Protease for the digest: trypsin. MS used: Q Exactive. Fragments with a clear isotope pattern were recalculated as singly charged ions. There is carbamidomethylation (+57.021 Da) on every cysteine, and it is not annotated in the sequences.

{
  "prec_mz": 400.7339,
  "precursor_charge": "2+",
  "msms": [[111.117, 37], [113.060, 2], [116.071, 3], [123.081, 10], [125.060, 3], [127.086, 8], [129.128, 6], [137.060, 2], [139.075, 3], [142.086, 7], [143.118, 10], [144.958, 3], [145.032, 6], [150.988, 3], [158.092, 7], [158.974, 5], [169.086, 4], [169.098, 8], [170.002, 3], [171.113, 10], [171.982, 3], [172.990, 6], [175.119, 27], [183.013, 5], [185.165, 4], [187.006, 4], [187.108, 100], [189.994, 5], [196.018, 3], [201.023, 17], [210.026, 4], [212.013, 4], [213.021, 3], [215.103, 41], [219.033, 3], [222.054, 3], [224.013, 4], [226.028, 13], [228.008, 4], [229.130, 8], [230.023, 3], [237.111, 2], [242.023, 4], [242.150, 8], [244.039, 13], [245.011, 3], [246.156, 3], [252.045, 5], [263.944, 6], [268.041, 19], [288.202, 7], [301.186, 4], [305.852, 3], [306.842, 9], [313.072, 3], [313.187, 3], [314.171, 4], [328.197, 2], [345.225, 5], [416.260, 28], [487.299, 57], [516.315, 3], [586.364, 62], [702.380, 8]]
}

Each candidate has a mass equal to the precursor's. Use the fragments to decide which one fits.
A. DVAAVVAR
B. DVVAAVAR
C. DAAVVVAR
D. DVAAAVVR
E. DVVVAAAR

B
Totals of matched b and y ions: 5 for A, 8 for B, 3 for C, 3 for D and 6 for E.

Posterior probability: 0.99
What each peak is:
ion	m/z
int. VA-CO	143.118
y1-NH3	158.092
int. VA	171.113
y1	175.119
a2	187.108
b2	215.103
y2-NH3	229.130
int. VAA	242.150
y2	246.156
int. AAVA	313.187
b3	314.171
y3-NH3	328.197
y3	345.225
y4	416.260
y5	487.299
y6	586.364